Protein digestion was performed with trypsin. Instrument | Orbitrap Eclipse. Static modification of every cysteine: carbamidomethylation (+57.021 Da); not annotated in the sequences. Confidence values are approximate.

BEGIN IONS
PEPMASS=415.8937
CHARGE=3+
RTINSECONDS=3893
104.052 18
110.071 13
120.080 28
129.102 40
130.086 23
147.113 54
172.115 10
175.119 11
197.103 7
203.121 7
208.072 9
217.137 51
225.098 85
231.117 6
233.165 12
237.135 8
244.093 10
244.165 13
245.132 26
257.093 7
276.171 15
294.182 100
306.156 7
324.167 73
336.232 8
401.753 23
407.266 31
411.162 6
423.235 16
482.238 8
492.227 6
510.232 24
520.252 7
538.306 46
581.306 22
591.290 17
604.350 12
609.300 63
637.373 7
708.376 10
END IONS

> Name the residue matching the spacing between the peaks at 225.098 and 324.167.
Spacing 99.069 -> valine (V), residue mass 99.068.

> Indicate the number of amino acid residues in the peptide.
Number of residues: 11.

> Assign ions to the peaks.
y1+ +K = 147.11, y2+ +F = 294.18, y3+ +I = 407.27, y4+ +M = 538.31, y5+ +V = 637.37, b2+ +SH = 225.10, b3+ +V = 324.17, b4+ +V = 423.24, b6+ +DA = 609.30, y1-H2O+ = 129.10, y1-NH3+ = 130.09, y2-H2O+ = 276.17, b3-H2O+ = 306.16, b5-H2O+ = 520.25, b6-H2O+ = 591.29, a2+ = 197.10, a6+ = 581.31, VM-CO internal = 203.12, MI-CO internal = 217.14, VM internal = 231.12, HV internal = 237.14, MI internal = 245.13, immonium M = 104.05, immonium H = 110.07, immonium F = 120.08

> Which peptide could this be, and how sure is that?
SHVVDAVMIFK
Reliability: firm, 99%

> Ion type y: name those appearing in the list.
y1, y2, y3, y4 and y5.

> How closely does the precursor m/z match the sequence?
We calculate m/z 415.8935, so the error is +0.4 ppm.

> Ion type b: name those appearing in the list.
b2, b3, b4 and b6.

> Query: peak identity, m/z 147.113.
m/z 147.113 corresponds to y1+, i.e. the last residue (K), charge 1+.